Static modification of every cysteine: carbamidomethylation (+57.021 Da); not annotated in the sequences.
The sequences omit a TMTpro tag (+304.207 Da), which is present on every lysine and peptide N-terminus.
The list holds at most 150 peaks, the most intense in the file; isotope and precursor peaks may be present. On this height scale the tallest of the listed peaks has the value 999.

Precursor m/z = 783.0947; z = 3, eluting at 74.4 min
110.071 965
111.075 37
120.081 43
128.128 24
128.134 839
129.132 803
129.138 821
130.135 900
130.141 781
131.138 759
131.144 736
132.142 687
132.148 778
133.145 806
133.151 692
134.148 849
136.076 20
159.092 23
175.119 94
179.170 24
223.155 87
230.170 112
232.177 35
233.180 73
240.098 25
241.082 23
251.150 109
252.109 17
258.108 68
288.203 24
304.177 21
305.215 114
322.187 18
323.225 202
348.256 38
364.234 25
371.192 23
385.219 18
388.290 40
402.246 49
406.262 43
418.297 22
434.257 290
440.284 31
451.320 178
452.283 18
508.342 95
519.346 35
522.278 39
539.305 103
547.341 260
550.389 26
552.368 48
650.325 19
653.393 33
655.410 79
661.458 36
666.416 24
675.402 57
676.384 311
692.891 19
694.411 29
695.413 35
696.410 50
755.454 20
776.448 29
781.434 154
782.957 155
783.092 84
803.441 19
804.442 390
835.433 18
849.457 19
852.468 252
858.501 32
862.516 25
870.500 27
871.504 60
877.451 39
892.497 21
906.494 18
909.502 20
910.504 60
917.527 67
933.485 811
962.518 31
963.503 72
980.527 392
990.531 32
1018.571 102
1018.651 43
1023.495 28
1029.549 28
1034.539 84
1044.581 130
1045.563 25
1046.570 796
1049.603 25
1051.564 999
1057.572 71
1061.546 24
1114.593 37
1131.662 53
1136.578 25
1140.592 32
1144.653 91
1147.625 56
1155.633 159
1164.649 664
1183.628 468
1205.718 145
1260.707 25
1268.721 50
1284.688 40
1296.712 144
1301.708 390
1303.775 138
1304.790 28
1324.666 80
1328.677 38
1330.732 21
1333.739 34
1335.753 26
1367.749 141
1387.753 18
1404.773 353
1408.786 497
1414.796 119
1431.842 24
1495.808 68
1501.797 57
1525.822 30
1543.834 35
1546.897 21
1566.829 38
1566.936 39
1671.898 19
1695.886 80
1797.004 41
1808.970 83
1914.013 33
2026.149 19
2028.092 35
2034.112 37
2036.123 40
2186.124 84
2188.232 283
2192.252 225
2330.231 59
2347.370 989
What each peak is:
y1 +R 175.119
y2 +L 288.203
y3 +N 402.246
y4 +H 539.305
y6 +EI 781.434
y7 +A 852.468
y8 +Q 980.527
y9 +A 1051.564
y10 +L 1164.649
y11 +H 1301.708
y12 +L 1414.796
y13 +E 1543.834
y14 +Q 1671.898
y16 +IE 1914.013
b1 +E 434.257
b2 +I 547.341
b3 +E 676.384
b4 +Q 804.442
b5 +E 933.485
b6 +L 1046.570
b7 +H 1183.628
b8 +L 1296.712
b9 +A 1367.749
b10 +Q 1495.808
b12 +AE 1695.886
b13 +I 1808.970
y3-NH3 385.219
y4-NH3 522.278
y8-H2O 962.518
y8-NH3 963.503
y9-NH3 1034.539
y10-NH3 1147.625
y11-NH3 1284.688
y13-H2O 1525.822
b6-NH3 1029.549
a1 406.262
a2 519.346
a4 776.448
a6 1018.571
a7 1155.633
a8 1268.721
precursor³⁺ 783.092
internal LH-CO 223.155
internal EQ-H2O 240.098
internal LH 251.150
internal HN 252.109
internal EQ 258.108
internal HLA 322.187
internal LHL 364.234
internal IEQ 371.192
imm. H 110.071
cleaved tag 305.215
tag reporter 128.128
tag reporter 128.134
tag reporter 129.132
tag reporter 129.138
tag reporter 130.135
tag reporter 130.141
tag reporter 131.138
tag reporter 131.144
tag reporter 132.142
tag reporter 132.148
tag reporter 133.145
tag reporter 133.151
tag reporter 134.148
imm. H isotope 111.075
Rank 1: EIEQELHLAQAEIHNLR, very high
Molecular formula: C96[13C]7H168N28[15N]2O32
Theoretical neutral mass: 2346.2616 Da
Share of listed intensity explained: 76%
Bonds covered: 16 of 16
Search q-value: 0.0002
Observed mass: 2346.262 Da
Further peaks fit a co-eluting peptide: ELFSQFGK, charge 2, m/z 782.46; its peaks: y1 451.320, y2 508.342, y3 655.410, b3 694.411, y5 870.500, b5 909.502

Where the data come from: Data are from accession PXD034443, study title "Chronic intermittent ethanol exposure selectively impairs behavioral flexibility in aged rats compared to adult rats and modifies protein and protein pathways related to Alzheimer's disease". Organism: Rattus norvegicus. Protease used: trypsin. Acquired on Q Exactive HF.